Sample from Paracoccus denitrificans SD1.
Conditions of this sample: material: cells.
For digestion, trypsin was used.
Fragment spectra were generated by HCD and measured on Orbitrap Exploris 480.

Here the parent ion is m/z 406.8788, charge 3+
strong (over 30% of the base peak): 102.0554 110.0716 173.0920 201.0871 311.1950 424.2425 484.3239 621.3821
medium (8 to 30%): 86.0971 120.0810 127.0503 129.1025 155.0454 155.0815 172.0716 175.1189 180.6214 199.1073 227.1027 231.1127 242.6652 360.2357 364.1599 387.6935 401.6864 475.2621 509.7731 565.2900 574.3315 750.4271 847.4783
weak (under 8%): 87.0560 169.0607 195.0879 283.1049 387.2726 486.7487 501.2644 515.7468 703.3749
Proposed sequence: AEGNPEHPVLR
Est. probability: 0.99
Chemical formula: C52H83N17O17 | Theoretical neutral mass: 1217.6153 Da | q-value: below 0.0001 | Protein match: FAD dependent oxidoreductase (Pden_1940, A1B3D9) | Position in protein: 253-263 | Taxon: Paracoccus denitrificans | Stretches of unproven order: A1-E2, G3-N4, V9-L10
Assigned peaks: 175.1189 (y1) | 387.2726 (y3) | 484.3239 (y4) | 242.6652 (y4 2+) | 621.3821 (y5) | 311.1950 (y5 2+) | 750.4271 (y6) | 847.4783 (y7) | 424.2425 (y7 2+) | 509.7731 (y9 2+) | 201.0871 (b2) | 501.2644 (y9-NH3 2+) | 565.2900 (y10-H2O 2+) | 173.0920 (a2) | 172.0716 (internal GN) | 199.1073 (internal PE-CO) | 227.1027 (internal PE) | 364.1599 (internal PEH) | 86.0971 (imm(L/I)) | 87.0560 (imm(N)) | 102.0554 (imm(E)) | 110.0716 (imm(H))